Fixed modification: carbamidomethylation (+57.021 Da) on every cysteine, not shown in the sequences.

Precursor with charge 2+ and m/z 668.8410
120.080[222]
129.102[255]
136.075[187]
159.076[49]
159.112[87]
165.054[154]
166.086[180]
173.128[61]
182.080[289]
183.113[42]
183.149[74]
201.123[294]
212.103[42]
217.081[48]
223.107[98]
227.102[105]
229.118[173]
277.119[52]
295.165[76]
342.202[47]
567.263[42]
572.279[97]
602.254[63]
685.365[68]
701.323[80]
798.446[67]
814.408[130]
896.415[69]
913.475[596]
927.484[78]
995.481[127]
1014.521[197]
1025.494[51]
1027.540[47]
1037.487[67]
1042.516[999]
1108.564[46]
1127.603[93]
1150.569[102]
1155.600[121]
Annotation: y(1) 182.080, y(2) 295.165, y(7) 896.415, y(8) 995.481, y(9) 1108.564, b(2) 229.118, b(3) 342.202, b(7) 798.446, b(8) 913.475, b(9) 1042.516, b(10) 1155.600, b(9)-NH3 1025.494, a(2) 201.123, a(9) 1014.521, a(10) 1127.603, imm(Y) 136.075
First choice: DLIVRNSDELY
Match probability: 0.99
Monoisotopic mass: 1335.6670 Da
Mass error: +0.3 ppm
Bond coverage: 7 of 10
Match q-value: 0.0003
Protein match: Regulator of microtubule dynamics protein 1 (CELE_F33H2.6, O62216)
Position in protein: 66-76
Organism: Caenorhabditis elegans
Order taken from the database: D1-L2, R5-S7

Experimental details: Sample origin: Caenorhabditis elegans. Sample conditions: strain: syp-4::ha(ie29); gfp::cosa-1(meIs8); genotype: HA-tagged SYP-4, GFP-tagged COSA-1; material: meiotic nuclei from germline; time: young adult (48 hours after L1); medium: peptone-enriched nematode growth medium with E. coli OP50; treatment: bait: anti-HA antibody (SYP-4::HA); extract: anti-HA immunoprecipitation, in-gel digestion. The digestion used chymotrypsin.